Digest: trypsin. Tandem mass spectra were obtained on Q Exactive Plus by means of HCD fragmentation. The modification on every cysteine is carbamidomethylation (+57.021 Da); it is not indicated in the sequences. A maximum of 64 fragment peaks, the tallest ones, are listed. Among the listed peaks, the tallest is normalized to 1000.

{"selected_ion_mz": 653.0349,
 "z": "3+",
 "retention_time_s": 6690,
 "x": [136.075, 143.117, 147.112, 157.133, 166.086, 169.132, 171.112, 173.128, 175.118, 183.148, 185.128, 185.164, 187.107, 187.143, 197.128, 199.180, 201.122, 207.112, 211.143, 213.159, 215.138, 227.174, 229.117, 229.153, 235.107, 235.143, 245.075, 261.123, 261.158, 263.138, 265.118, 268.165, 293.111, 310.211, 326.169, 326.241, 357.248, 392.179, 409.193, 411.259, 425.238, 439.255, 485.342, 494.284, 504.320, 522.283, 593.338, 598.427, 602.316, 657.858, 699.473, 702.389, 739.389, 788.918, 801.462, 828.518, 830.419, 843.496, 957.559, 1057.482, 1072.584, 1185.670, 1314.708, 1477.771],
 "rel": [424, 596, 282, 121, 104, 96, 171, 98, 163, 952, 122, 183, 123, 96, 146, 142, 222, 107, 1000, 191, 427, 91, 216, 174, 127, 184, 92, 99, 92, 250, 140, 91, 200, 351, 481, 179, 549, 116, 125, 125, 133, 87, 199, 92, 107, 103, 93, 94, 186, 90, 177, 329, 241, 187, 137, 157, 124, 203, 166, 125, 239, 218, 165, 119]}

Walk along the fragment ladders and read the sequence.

The precursor ion (m/z 653.0349, charge 3+) has a neutral mass of 1956.083 Da.

y ions read from the C-terminal end; the starting point is water plus a proton (19.018):
y1 147.112: +128.094 = K
y3 357.248: +210.136 = a gap that could be L/I + P
y4 485.342: +128.094 = K
y5 598.427: +113.085 = L/I
y6 699.473: +101.046 = T
y7 828.518: +129.045 = E
y8 957.559: +129.041 = E
y9 1072.584: +115.025 = D
y10 1185.670: +113.086 = L/I
y11 1314.708: +129.038 = E
y12 1477.771: +163.063 = Y
Delta (MH+ - last y): 479.32 = residues left unassigned

Series: b; read from: N-terminus; start: a proton (1.007):
b2 171.112: +170.105 = a gap that could be A + V, or G + L/I
b3 268.165: +97.053 = P

Joining the ladders at b 268.165 and y 1477.771: 212.16 = a gap that could be L/I + V

Together the steps give [gap 170.105]P[gap 212.16]YELDEETLK[gap 210.136]K, with each open stretch written as its mass. Read L as L or I.

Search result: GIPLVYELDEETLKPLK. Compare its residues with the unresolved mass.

Gap 170.105 -> GI (170.106)
Gap 212.16 -> LV (212.152)
Gap 210.136 -> PL (210.137)
Its calculated mass is 1956.082 Da, and the precursor gives 1956.083.

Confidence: high
Ions assigned:
136.075 imm(Y)
143.117 a2
147.112 y1
171.112 b2
268.165 b3
310.211 int PLV
357.248 y3
392.179 int VYE
485.342 y4
593.338 y10^2+
598.427 y5
602.316 int PLVYE
657.858 y11^2+
699.473 y6
739.389 y12^2+
788.918 y13^2+
828.518 y7
957.559 y8
1072.584 y9
1185.670 y10
1314.708 y11
1477.771 y12